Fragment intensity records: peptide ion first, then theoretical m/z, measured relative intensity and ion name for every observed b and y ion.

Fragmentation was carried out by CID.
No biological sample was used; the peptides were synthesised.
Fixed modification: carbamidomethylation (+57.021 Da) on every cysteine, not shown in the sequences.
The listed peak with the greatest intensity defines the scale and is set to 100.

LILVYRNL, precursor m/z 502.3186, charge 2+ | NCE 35
<peaks>
	227.18[37] <b2>
	246.14[3] <y2>
	283.16[9] <y4++>
	340.26[20] <b3>
	379.75[2] <b6++>
	389.23[18] <y6++>
	402.25[8] <y3>
	436.77[10] <b7++>
	439.33[22] <b4>
	445.78[5] <y7++>
	565.31[44] <y4>
	602.39[4] <b5>
	664.38[36] <y5>
	758.49[9] <b6>
	777.46[100] <y6>
	872.54[5] <b7>
	890.55[1] <y7>
</peaks>

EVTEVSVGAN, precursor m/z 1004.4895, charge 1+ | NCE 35
<peaks>
	330.17[6] <b3>
	447.22[19] <y5>
	459.21[2] <b4>
	546.29[15] <y6>
	558.28[17] <b5>
	645.31[16] <b6>
	675.33[8] <y7>
	744.38[43] <b7>
	776.38[9] <y8>
	801.40[30] <b8>
	872.44[100] <b9>
</peaks>

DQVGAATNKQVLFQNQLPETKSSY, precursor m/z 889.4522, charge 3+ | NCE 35
<peaks>
	269.11[1] <y2>
	343.16[2] <b3>
	356.15[2] <y3>
	471.22[2] <b5>
	484.24[6] <y4>
	507.25[1] <b10++>
	542.26[2] <b6>
	556.79[3] <b11++>
	585.29[7] <y5>
	613.33[6] <b12++>
	643.30[1] <b7>
	686.86[3] <b13++>
	714.33[2] <y6>
	721.35[5] <y12++>
	750.89[5] <b14++>
	757.35[2] <b8>
	777.89[5] <y13++>
	807.92[6] <b15++>
	811.38[71] <y7>
	827.43[2] <y14++>
	871.94[17] <b16++>
	924.47[10] <y8>
	928.49[100] <b17++>
	955.50[2] <y16++>
	977.01[2] <b18++>
	1012.53[1] <y17++>
	1013.50[5] <b10>
	1041.53[14] <b19++>
	1052.53[2] <y9>
	1063.05[8] <y18++>
	1092.06[17] <b20++>
	1098.57[9] <y19++>
	1112.57[7] <b11>
	1134.09[2] <y20++>
	1156.11[16] <b21++>
	1162.60[23] <y21++>
	1166.57[4] <y10>
	1199.62[25] <b22++>
	1212.13[13] <y22++>
	1225.65[6] <b12>
	1243.14[18] <b23++>
	1294.63[2] <y11>
	1372.72[3] <b13>
	1441.70[3] <y12>
	1500.78[1] <b14>
</peaks>